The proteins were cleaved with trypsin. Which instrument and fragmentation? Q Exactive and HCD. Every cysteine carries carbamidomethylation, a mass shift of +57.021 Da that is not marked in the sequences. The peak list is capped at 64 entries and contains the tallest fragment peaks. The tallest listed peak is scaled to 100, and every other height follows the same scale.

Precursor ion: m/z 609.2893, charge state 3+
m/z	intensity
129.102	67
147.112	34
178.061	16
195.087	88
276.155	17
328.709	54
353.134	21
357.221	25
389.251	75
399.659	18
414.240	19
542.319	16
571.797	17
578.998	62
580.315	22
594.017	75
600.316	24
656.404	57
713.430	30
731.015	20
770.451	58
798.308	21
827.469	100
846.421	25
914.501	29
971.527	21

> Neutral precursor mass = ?
It is 1824.846 Da, since (m/z − 1.00728) × 3 gives that value.

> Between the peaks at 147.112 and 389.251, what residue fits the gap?
A difference of 242.139 is observed; it matches lysine (K) with a diglycine remnant of ubiquitin, residue mass 242.138.

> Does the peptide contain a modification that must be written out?
Yes. Mods: a diglycine remnant of ubiquitin on K21.

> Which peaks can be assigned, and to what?
147.112 = y1, 389.251 = y2, 656.404 = y5, 328.709 = y5++, 713.430 = y6, 357.221 = y6++, 770.451 = y7, 827.469 = y8, 414.240 = y8++, 914.501 = y9, 971.527 = y10, 571.797 = y13++, 600.316 = y14++, 195.087 = b2, 798.308 = b11, 399.659 = b11++, 129.102 = y1-H2O

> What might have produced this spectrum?
GHSGGSSGGGGGGSGGGPGIK[GG]K
Confidence: 0.99
Runners-up: n/a

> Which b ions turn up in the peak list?
b2 and b11.